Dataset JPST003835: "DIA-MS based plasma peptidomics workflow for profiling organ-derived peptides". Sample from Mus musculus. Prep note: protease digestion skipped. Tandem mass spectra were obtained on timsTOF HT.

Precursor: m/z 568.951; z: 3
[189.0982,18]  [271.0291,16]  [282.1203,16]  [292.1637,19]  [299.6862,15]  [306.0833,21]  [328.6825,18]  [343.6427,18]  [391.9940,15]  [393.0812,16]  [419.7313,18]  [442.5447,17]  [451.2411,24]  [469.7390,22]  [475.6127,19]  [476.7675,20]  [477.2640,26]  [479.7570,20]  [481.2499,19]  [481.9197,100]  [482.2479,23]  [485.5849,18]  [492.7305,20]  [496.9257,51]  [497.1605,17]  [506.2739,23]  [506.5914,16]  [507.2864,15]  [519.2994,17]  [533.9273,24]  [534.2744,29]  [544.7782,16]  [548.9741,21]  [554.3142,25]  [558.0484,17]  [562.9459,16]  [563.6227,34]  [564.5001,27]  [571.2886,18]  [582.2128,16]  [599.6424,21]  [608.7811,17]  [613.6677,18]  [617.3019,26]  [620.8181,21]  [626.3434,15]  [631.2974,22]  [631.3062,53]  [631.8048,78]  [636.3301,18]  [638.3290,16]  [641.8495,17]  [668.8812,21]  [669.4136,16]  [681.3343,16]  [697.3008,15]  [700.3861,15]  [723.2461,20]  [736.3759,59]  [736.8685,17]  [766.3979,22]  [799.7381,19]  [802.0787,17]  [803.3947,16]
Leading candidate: (ac)-MYKSVSETRHPLQS 0.90
Molecular formula: C73H117N21O24S; Calculated mass: 1703.8301 Da; Matched intensity: 18%; Backbone bonds with an ion: 5 of 13; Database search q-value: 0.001; Measured neutral mass: 1703.831 Da
Peak labels: y7^2 = 419.7313; precursor-H2O^3 = 562.9459; y11^2 = 620.8181; b10^2 = 631.3062; b10^2 isotope = 631.8048; b12^2 = 736.3759; y13^2 = 766.3979